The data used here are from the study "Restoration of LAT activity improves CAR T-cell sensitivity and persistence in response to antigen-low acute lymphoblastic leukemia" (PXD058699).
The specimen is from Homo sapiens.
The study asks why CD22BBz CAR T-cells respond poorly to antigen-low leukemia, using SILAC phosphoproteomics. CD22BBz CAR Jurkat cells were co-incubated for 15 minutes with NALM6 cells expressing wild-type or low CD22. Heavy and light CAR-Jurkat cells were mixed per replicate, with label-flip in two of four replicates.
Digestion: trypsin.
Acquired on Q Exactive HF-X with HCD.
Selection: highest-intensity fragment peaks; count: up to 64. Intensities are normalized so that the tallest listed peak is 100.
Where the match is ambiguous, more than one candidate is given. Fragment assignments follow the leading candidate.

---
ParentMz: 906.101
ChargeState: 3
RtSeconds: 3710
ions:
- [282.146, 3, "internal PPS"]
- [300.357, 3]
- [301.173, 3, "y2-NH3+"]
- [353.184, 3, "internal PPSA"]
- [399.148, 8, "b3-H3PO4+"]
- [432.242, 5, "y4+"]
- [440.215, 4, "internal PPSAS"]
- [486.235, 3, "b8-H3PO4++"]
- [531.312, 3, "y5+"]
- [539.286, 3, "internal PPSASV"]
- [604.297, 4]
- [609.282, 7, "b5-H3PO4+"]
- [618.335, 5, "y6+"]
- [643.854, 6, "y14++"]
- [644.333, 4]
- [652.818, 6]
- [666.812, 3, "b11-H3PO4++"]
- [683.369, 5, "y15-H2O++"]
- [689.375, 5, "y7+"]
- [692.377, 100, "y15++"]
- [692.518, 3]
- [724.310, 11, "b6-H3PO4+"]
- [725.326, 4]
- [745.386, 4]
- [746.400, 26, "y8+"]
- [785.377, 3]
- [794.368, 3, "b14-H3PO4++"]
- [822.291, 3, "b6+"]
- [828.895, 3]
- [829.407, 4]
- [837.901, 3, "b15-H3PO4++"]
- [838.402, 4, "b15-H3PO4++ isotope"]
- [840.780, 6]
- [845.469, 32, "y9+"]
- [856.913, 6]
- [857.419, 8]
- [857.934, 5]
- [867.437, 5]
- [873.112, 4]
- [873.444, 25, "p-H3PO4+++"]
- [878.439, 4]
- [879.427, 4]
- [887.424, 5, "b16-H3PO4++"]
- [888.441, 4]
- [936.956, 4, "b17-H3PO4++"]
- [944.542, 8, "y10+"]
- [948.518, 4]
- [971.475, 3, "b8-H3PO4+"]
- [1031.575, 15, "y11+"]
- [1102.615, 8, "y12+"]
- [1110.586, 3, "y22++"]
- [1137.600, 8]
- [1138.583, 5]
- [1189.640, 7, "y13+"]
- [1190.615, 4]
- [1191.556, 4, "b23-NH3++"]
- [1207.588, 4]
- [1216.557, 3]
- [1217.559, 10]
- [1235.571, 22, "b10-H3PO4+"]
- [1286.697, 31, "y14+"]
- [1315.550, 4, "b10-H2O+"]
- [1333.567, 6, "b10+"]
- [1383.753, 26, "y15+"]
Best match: S(ph)R(+6)S(ph)PLDK(+4)DTYPPSASVVGASVGGHR(+6)
ID confidence: firm, 99%
Other contenders: none
Modified residues: phosphorylation on S1, a heavy SILAC label on R2, phosphorylation on S3, a SILAC label on K7 and a heavy SILAC label on R25
Chemical formula: C96[13C]12H172[2H]4N34O43P2
Bond coverage: 14 of 24
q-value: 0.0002
Protein's organism: Homo sapiens
Stretches of unproven order: S1-S3, P4-D6, K7-Y10, G22-R25